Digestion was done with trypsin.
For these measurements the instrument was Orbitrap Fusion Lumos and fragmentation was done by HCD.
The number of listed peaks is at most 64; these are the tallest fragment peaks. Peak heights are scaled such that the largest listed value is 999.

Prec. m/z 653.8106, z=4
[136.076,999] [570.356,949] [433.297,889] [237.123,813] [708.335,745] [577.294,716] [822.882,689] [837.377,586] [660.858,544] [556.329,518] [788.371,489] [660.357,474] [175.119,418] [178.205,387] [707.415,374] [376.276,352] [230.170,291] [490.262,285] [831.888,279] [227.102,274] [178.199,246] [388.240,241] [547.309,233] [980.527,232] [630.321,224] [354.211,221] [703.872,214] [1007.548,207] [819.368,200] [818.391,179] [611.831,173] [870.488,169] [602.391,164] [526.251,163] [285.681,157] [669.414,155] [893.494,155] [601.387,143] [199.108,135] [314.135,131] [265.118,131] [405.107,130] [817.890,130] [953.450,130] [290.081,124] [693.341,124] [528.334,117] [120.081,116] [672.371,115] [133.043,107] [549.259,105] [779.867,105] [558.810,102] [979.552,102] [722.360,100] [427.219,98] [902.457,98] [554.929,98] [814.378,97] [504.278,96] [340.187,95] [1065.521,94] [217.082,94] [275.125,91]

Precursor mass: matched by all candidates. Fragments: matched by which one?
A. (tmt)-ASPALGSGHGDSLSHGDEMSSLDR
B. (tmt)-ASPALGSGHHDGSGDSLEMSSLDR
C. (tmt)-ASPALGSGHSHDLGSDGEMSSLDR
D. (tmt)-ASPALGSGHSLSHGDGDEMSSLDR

B, (tmt)-ASPALGSGHHDGSGDSLEMSSLDR. In terms of matched b and y ions, the counts are 11 for A, 15 for B, 11 for C and 11 for D.

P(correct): 0.99
Fragment matches: 237.12 = y4-NH3²⁺, 708.34 = y6, 577.29 = y5, 822.88 = b16-H2O²⁺, 837.38 = y7, 556.33 = b4, 788.37 = b15²⁺, 175.12 = y1, 230.17 = tag ion, 490.26 = y4, 831.89 = b16²⁺, 388.24 = b2, 630.32 = b11²⁺, 1007.55 = b9, 819.37 = y7-H2O, 870.49 = b8, 669.41 = b5, 693.34 = b13-H2O²⁺, 528.33 = a4, 979.55 = a9, 554.93 = b16³⁺, 504.28 = b9²⁺, 275.13 = internal HH